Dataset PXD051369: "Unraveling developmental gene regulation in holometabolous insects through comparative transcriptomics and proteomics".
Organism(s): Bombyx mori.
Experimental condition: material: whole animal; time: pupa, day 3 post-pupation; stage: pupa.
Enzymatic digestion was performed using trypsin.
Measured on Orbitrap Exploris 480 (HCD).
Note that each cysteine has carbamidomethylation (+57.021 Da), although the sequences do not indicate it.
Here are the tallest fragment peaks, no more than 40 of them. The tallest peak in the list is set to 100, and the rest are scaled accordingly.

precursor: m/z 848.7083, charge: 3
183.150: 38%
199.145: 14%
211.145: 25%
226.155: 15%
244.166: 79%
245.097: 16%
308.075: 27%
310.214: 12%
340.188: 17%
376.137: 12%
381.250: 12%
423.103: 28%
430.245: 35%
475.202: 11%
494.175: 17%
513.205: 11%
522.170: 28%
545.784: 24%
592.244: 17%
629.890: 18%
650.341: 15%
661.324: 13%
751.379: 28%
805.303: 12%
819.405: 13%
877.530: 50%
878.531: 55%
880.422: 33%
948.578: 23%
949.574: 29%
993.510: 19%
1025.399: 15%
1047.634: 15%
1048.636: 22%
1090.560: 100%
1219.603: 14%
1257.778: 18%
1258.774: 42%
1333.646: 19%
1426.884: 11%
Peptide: M[Oxidation]CDVKPM[Oxidation]MWNEPLETGYWPK
Confidence: 50%
Not ruled out: M[Oxidation]CDVKPMM[Oxidation]WNEPLETGYWPK - 50%
The site of the modification is ambiguous.
Fragment ions under the best match: 183.150 [int. PL-28], 211.145 [int. PL], 226.155 [y_2-18], 244.166 [y_2], 245.097 [int. PM[Oxidation]], 308.075 [b_2], 340.188 [int. EPL], 376.137 [int. PM[Oxidation]M], 423.103 [b_3], 430.245 [y_3], 494.175 [a_4], 513.205 [b_8^2], 522.170 [b_4], 545.784 [y_9^2], 661.324 [int. PLETGY], 751.379 [y_6], 805.303 [int. PM[Oxidation]MWNE], 880.422 [y_7], 993.510 [y_8], 1025.399 [b_8], 1090.560 [y_9], 1219.603 [y_10], 1333.646 [y_11]